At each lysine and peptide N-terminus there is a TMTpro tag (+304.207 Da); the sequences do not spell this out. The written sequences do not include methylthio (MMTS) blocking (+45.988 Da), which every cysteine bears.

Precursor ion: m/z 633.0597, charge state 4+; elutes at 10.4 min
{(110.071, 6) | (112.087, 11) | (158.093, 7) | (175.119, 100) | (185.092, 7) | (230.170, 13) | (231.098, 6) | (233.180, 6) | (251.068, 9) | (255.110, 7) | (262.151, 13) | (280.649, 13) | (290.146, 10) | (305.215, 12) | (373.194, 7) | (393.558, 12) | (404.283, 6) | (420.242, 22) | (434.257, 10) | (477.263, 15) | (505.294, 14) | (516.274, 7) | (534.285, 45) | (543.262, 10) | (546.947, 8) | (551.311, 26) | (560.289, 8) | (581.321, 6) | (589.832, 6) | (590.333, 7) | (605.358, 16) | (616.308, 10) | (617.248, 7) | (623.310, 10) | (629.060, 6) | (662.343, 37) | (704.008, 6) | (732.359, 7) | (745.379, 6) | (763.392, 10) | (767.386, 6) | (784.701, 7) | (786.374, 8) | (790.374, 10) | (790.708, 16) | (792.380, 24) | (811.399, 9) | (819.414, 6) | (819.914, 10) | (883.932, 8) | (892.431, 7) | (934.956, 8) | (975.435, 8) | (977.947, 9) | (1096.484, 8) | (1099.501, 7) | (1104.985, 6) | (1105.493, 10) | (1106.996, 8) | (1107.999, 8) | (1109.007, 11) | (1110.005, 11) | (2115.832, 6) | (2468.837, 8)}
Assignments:
y1 +R	175.119
y2 +D	290.146
y4 +NR	560.289
y4 2+	280.649
y7 2+ +GKE	589.832
y7 3+	393.558
y11 2+	819.414
y12 2+ +E	883.932
y13 3+ +T	623.310
y16 3+ +GGQ	704.008
b1 +D	420.242
b2 +G	477.263
b3 +G	534.285
b4 +Q	662.343
b5 +T	763.392
b6 +E	892.431
y1-NH3	158.093
y4-NH3	543.262
y7-NH3 2+	581.321
y10-NH3 2+	767.386
b3-H2O	516.274
b5-H2O	745.379
internal TE	231.098
imm. R-NH3	112.087
tag ion	305.215
y7 2+ isotope	590.333
y11 2+ isotope	819.914
Possible sequences:
- DGGQTESNEEGKENRDR [confident, 99%]
PTMs: only the fixed ones | Elemental formula: C88[13C]14H167N29[15N]4O41 | Calculated monoisotopic mass: 2528.2348 Da | Bonds covered: 10 of 16 | From protein: Ubiquitin-associated protein 2-like (UBAP2L, Q14157) | Neutral mass: 2528.210 Da | Residues the ladder does not order: S7-E10, G11-E13, N14-R15

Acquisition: The biological source of the sample is Homo sapiens. Recorded for this sample: strain: LNCaP; material: nuclear lysate. The proteins were cleaved with trypsin. Setup: Orbitrap Exploris 480, HCD.